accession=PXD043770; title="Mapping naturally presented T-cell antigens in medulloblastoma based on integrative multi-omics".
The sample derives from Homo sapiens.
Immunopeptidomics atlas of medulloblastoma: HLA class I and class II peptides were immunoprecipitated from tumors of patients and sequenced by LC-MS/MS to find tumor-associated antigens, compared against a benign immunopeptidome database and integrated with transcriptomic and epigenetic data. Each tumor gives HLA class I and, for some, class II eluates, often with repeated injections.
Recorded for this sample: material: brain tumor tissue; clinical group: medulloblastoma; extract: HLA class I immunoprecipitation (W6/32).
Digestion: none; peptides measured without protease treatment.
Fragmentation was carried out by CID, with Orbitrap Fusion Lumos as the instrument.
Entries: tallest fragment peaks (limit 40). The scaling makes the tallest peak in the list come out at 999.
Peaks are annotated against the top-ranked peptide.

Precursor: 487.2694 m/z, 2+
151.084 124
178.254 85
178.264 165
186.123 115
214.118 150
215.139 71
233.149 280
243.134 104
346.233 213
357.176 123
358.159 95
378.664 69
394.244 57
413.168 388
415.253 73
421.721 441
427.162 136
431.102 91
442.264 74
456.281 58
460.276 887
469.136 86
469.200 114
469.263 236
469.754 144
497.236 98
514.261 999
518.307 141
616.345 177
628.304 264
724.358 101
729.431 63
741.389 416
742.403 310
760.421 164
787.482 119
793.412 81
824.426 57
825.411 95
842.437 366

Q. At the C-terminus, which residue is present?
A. L/I, that is, leucine or isoleucine.

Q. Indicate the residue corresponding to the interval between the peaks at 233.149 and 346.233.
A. With a residue mass of 113.084, leucine or isoleucine (L/I) matches the gap of 113.084.

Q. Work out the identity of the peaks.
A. 233.149 = y2, 346.233 = y3, 460.276 = y4, 760.421 = y7, 214.118 = b2, 514.261 = b5, 628.304 = b6, 741.389 = b7, 842.437 = b8, 215.139 = y2-H2O, 442.264 = y4-H2O, 742.403 = y7-H2O, 497.236 = b5-NH3, 724.358 = b7-NH3, 824.426 = b8-H2O, 825.411 = b8-NH3, 186.123 = a2

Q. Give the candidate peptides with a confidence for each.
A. NVSNVNLTL
Conf.: high

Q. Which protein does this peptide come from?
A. Nuclear receptor coactivator 2 (NCOA2, Q15596), residues 1212 to 1220.

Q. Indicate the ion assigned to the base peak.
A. The peak at m/z 514.261 belongs to b5, i.e. the first 5 residues (NVSNV), charge 1+.

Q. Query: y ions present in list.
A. y2, y3, y4 and y7.